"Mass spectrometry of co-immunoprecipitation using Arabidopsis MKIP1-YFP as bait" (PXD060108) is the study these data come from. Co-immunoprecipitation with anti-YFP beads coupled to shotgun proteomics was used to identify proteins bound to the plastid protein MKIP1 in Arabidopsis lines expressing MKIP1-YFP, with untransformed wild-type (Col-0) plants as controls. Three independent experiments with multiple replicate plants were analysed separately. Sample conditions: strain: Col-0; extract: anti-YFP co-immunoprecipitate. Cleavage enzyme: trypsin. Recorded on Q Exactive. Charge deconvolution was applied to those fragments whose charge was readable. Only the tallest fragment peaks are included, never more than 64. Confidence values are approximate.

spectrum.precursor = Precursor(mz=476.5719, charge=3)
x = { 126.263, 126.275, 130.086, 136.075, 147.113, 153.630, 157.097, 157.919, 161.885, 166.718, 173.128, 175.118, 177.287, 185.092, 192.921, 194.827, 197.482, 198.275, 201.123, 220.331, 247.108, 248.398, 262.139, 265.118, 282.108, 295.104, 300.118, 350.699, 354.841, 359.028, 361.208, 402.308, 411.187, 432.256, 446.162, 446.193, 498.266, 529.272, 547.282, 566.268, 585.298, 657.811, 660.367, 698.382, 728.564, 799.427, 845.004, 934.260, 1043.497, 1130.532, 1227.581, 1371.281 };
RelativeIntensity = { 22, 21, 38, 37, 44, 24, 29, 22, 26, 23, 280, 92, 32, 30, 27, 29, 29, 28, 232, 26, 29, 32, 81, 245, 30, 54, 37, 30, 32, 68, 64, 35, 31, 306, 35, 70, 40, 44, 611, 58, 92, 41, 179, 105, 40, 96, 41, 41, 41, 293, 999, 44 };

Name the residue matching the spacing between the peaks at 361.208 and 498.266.
The step is 137.058; histidine (H) has residue mass 137.059 and matches it.

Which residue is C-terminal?
Lysine, symbol K.

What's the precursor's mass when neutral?
The calculation (m/z − 1.00728) × 3 returns 1426.694 Da.

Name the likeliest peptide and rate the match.
ISPSDETLSHVDK, very strong, 99%

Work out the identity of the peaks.
130.086: y1-NH3
147.113: y1
157.097: internal-SP-CO
173.128: a2
185.092: internal-SP
201.123: b2
262.139: y2
282.108: internal-PSD-H2O
300.118: internal-PSD
361.208: y3
498.266: y4
585.298: y5
657.811: y12 2+
698.382: y6
799.427: y7
1043.497: y9
1130.532: y10
1227.581: y11

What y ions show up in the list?
y1, y2, y3, y4, y5, y6, y7, y9, y10, y11 and y12.

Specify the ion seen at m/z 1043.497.
The ion observed at m/z 1043.497 is y9. It represents the last 9 residues (DETLSHVDK), charge 1+.

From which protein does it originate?
Sporulation-specific protein (At1g22060, F4HZS8), residues 177 to 189 (other genes whose proteins hold it: 3).

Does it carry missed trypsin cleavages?
No missed cleavages.